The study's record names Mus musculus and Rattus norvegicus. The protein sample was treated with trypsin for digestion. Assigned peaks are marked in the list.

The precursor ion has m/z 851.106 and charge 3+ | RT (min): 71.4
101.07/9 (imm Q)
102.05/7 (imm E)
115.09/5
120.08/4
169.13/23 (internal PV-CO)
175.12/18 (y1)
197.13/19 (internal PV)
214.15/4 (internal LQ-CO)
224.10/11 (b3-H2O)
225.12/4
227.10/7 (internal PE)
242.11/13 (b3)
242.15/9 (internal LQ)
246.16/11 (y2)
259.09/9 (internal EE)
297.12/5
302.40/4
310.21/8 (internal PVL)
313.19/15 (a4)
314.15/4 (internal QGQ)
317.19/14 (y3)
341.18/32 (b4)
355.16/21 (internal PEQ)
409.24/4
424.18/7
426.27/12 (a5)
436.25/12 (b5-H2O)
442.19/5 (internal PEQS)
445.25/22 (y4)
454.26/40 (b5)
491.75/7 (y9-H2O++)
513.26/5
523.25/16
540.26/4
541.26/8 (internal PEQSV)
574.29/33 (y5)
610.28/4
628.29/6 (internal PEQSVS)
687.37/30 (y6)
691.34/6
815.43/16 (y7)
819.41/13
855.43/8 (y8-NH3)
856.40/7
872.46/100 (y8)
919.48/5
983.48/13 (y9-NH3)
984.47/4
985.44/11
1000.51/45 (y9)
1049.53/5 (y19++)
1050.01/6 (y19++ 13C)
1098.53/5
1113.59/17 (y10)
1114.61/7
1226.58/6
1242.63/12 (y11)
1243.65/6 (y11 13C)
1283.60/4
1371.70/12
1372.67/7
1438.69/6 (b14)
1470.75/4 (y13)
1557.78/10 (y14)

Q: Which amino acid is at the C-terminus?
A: Arginine, symbol R.

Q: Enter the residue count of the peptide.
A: Number of residues: 24.

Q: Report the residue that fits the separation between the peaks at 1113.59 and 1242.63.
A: Gap of 129.04 observed, consistent with residue mass 129.04 for glutamate (E).

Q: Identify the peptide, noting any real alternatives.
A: GSPVLPEQSVSVEELQGQLEQAAR
ID confidence: 99%

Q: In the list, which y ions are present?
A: y1, y2, y3, y4, y5, y6, y7, y8, y9, y10, y11, y13, y14 and y19.

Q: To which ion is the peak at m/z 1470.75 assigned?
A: m/z 1470.75 is labelled y13, which refers to the last 13 residues (VEELQGQLEQAAR), charge 1+.